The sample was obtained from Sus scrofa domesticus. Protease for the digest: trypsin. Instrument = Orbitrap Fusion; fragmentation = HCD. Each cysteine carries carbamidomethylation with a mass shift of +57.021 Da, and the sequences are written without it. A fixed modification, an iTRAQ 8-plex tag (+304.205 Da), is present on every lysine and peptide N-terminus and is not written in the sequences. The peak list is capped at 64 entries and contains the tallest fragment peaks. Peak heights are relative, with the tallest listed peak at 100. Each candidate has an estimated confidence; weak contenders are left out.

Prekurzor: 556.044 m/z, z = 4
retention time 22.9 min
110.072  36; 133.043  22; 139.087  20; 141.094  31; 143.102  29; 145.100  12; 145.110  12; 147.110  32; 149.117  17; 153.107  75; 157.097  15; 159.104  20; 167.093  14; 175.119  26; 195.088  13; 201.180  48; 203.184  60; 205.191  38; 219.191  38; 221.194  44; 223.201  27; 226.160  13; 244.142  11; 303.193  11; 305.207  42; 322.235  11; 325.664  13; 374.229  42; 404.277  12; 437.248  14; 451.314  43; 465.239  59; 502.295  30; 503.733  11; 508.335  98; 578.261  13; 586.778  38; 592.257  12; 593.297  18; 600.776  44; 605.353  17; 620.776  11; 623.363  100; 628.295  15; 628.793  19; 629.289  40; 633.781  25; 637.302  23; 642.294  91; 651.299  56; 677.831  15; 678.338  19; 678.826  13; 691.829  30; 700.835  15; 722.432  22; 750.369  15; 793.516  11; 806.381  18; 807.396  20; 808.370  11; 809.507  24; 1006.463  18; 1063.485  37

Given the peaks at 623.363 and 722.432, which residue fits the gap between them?
A residue mass of 99.068, that of valine (V), matches the observed gap of 99.069.

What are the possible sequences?
CQGGNNAGHTVVVDGK
Confidence in the match: 99%

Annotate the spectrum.
110.072 is H immonium; 133.043 is C(cam) immonium; 167.093 is int(GH-CO); 195.088 is int(GH); 226.160 is y1++; 437.248 is a1; 451.314 is y1; 465.239 is b1; 508.335 is y2; 592.257 is b9-NH3++; 593.297 is b2; 600.776 is b9++; 605.353 is y3-H2O; 623.363 is y3; 642.294 is b10-H2O++; 651.299 is b10++; 691.829 is b11-H2O++; 700.835 is b11++; 722.432 is y4; 750.369 is b12++; 1006.463 is b7; 1063.485 is b8

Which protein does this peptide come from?
Adenylosuccinate synthetase isozyme 1 (ADSS1, A4Z6H0), residues 63 to 78 (other genes whose proteins hold it: 1).

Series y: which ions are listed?
y1, y2, y3 and y4.

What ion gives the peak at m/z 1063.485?
The annotation at m/z 1063.485 is b8, which stands for the first 8 residues (CQGGNNAG), charge 1+.

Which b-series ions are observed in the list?
b1, b2, b7, b8, b9, b10, b11 and b12.